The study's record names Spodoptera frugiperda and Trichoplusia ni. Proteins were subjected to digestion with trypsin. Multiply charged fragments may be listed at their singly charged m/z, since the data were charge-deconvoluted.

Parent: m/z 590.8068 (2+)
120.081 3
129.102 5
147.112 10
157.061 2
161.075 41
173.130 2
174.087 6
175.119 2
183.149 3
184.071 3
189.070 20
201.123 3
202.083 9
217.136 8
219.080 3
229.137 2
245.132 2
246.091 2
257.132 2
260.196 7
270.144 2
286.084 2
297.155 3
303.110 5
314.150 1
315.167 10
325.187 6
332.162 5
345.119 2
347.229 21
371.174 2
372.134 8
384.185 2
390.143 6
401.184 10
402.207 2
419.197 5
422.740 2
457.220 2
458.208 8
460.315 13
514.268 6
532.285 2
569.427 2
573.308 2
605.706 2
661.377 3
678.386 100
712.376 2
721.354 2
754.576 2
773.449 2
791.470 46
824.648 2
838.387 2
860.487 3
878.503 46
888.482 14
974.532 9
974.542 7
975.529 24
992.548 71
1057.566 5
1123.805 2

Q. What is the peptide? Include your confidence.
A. GMNSLSMLSLK - 99%

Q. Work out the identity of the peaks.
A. 129.10 (y1-18) | 147.11 (y1) | 161.08 (a2) | 173.13 (internal SL-28) | 174.09 (internal NS-28) | 184.07 (internal NS-18) | 189.07 (b2) | 201.12 (internal SL) | 202.08 (internal NS) | 217.14 (internal ML-28) | 219.08 (internal SM) | 245.13 (internal ML) | 246.09 (internal MN) | 260.20 (y2) | 286.08 (b3-17) | 297.16 (internal NSL-18) | 303.11 (b3) | 314.15 (internal LSM-18) | 315.17 (internal NSL) | 332.16 (internal LSM) | 347.23 (y3) | 372.13 (b4-18) | 390.14 (b4) | 419.20 (internal SLSM) | 460.32 (y4) | 678.39 (y6) | 773.45 (y7-18) | 791.47 (y7) | 860.49 (y8-18) | 878.50 (y8) | 974.53 (y9-18) | 975.53 (y9-17) | 992.55 (y9)

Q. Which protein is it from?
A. Connectin-like (LOC113496187, A0A7E5VS15, Trichoplusia ni), residues 301 to 311.

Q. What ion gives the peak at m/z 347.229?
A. That peak, m/z 347.229, is y3: the last 3 residues (SLK), charge 1+.